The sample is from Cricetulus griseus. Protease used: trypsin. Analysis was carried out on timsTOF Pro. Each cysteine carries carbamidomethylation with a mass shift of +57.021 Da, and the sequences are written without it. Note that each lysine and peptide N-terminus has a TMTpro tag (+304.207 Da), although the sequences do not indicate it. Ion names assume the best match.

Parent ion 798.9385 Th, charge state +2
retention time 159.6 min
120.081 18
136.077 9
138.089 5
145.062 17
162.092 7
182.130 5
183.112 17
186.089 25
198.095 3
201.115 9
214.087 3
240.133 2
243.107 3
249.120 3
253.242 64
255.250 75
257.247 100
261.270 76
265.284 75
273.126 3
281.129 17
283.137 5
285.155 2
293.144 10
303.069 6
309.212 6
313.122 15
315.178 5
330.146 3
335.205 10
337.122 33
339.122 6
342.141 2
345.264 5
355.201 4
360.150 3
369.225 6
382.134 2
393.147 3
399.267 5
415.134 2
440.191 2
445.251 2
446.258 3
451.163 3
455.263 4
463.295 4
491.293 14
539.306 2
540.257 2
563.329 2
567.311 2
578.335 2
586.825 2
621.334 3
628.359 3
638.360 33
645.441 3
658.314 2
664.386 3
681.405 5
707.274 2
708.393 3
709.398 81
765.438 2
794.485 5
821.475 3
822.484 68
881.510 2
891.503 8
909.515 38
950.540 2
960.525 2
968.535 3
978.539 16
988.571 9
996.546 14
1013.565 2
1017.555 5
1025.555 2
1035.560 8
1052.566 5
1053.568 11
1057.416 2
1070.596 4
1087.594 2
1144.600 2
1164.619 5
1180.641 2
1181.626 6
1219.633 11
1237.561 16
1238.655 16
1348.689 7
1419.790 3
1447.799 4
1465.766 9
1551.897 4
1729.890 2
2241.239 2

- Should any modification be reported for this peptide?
  No, none.

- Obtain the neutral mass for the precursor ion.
  1595.862 Da [(m/z − 1.00728) × 2].

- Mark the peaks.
  491.293 b1 +W | 638.360 b2 +F | 709.398 b3 +A | 822.484 b4 +L | 909.515 b5 +S | 996.546 b6 +S | 1053.568 b7 +G | 1181.626 b8 +Q | 1238.655 b9 +G | 1465.766 b11 +QV | 891.503 b5-H2O | 978.539 b6-H2O | 1035.560 b7-H2O | 1348.689 b10-H2O | 463.295 a1 | 681.405 a3 | 794.485 a4 | 243.107 internal GQG | 285.155 internal GQV | 360.150 internal SSGQ | 120.081 immonium F

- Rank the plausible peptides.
  WFALSSGQGQVL - secure

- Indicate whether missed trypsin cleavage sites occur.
  There are none.

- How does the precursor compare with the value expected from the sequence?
  The calculated m/z is 798.9389, so the error is -0.5 ppm.

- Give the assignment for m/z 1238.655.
  m/z 1238.655 represents b9, namely the first 9 residues (WFALSSGQG), charge 1+.

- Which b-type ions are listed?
  b1, b2, b3, b4, b5, b6, b7, b8, b9 and b11.